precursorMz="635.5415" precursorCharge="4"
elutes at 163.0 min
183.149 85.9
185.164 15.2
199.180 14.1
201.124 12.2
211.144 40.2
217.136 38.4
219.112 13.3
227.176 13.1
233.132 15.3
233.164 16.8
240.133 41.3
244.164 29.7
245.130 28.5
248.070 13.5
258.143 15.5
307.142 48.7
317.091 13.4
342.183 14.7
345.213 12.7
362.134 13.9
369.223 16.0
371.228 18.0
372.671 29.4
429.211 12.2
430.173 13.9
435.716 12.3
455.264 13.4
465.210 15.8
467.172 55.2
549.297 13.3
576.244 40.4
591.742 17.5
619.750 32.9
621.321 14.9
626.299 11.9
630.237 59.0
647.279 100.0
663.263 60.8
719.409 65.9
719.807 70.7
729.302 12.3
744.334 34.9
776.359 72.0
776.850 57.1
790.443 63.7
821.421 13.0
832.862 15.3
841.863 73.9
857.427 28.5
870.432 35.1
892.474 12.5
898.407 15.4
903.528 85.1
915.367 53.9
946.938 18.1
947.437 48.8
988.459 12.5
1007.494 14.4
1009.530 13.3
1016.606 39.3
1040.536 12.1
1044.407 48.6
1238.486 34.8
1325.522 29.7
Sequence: C(cam)SSLQAPIMLLSGHEGEVYC(cam)C(cam)K
Estimated probability: 99%
Modifications: carbamidomethylation on C1, carbamidomethylation on C20 and carbamidomethylation on C21; Formula: C106H171N29O35S4; Theoretical neutral mass: 2538.1375 Da; Precursor mass error: -0.2 ppm; Cleavages seen: 15 of 21; Protein match: U5 small nuclear ribonucleoprotein 40 kDa protein (SNRNP40, Q96DI7); Precursor neutral mass: 2538.137 Da
Peak annotations: int. PI-CO at 183.149; int. LL-CO at 199.180; int. SL at 201.124; int. PI at 211.144; int. IM-CO at 217.136; int. LL at 227.176; int. LSG-H2O at 240.133; int. IM at 245.130; b2 at 248.070; int. LSG at 258.143; y2 at 307.142; b3-H2O at 317.091; int. PIM at 342.183; int. LLSG at 371.228; b4-H2O at 430.173; int. PIML at 455.264; y3 at 467.172; b5 at 576.244; y10 2+ at 619.750; y4 at 630.237; b6 at 647.279; y11 2+ at 663.263; y12 2+ at 719.807; y5 at 729.302; b7 at 744.334; y13 2+ at 776.359; y14-H2O 2+ at 832.862; y14 2+ at 841.863; b8 at 857.427; y15 2+ at 898.407; y7 at 915.367; y16 2+ at 946.938; b9 at 988.459; y8 at 1044.407; y10 at 1238.486; y11 at 1325.522

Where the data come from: Sample from Homo sapiens. Sample details: strain: K562; treatment: none (nuclear proteome); extract: nuclear extract, FASP digest; method: label-free, SAX fractionation; fraction: SAX pH 6. Digested with trypsin. For these spectra the fragmentation method was HCD.